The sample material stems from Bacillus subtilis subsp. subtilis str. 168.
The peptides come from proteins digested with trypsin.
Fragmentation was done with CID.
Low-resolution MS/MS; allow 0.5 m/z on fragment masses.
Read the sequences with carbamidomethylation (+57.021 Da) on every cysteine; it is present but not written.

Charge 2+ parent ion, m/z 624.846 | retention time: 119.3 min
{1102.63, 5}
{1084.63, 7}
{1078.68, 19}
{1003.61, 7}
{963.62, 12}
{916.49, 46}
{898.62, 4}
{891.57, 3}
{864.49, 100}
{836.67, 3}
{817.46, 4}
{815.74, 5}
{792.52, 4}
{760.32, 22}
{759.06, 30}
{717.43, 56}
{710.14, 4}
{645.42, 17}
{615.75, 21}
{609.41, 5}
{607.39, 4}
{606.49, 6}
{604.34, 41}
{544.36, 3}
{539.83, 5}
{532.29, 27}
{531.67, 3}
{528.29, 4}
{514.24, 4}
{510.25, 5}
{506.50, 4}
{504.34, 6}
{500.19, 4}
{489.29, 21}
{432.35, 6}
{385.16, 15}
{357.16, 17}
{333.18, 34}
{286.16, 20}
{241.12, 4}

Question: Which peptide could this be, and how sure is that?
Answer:
1) GLDVFLDGVSVK	confident

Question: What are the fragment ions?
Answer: 864.49 y8; 717.43 y7; 916.49 b9; 604.34 y6; 333.18 y3; 532.29 b5; 760.32 b7; 489.29 y5; 615.75 p-H2O²⁺; 286.16 b3; 1078.68 y10; 645.42 b6; 357.16 a4; 385.16 b4; 963.62 y9; 1084.63 b11-H2O; 1003.61 b10; 432.35 y4; 504.34 a5; 1102.63 b11; 539.83 y10²⁺; 898.62 b9-H2O; 817.46 b8; 514.24 b5-H2O

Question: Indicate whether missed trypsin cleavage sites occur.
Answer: No site was missed.

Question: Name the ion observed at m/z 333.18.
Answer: m/z 333.18 corresponds to y3, i.e. the last 3 residues (SVK), charge 1+.